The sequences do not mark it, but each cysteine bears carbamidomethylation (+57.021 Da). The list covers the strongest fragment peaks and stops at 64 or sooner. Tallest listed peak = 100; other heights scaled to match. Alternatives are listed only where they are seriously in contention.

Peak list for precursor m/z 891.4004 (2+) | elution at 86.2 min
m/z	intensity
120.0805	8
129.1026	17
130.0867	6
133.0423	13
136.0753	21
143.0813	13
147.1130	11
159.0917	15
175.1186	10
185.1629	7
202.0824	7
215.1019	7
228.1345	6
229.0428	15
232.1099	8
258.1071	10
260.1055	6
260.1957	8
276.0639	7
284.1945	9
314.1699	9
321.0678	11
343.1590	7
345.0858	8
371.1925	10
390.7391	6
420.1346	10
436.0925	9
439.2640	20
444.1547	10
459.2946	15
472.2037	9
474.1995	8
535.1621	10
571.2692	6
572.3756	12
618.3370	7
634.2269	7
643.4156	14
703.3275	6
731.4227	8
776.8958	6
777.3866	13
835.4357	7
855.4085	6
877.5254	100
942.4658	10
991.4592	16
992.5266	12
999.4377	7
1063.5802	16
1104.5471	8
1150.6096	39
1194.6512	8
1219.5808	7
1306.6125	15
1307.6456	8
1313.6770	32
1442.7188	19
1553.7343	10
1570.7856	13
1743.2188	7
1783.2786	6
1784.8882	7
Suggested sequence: AAWM(ox)SDISQCVDNIR, probability 0.90
Elemental formula: C73H116N22O26S2
Monoisotopic mass: 1780.7873 Da
Intensity explained: 12%
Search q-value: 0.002
Organism: Homo sapiens
Stretches of unproven order: W3-M4, S8-I14
Explained peaks:
y8: 991.4592
immonium W: 159.0917
y11: 1306.6125
b2: 143.0813
immonium C(cam): 133.0423
y1: 175.1186
y9: 1104.5471
y10: 1219.5808
Likely co-fragmented peptide: AALDCCVVDVQEYSADPHAIAGALK/3 at m/z 891.76, with y1 147.1130, y2 260.1957, b4 371.1925, y5 459.2946, y6 572.3756, y7 643.4156, y9 877.5254, y13 1313.6770, y14 1442.7188, y15 1570.7856, y17 1784.8882

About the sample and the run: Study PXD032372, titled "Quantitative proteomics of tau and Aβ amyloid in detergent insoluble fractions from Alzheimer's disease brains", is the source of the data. Species sampled: Homo sapiens. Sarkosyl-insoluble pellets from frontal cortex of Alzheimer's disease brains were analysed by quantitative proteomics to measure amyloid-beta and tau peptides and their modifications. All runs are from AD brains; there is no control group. The protease used was trypsin. MS/MS on Orbitrap Eclipse, fragmentation by HCD.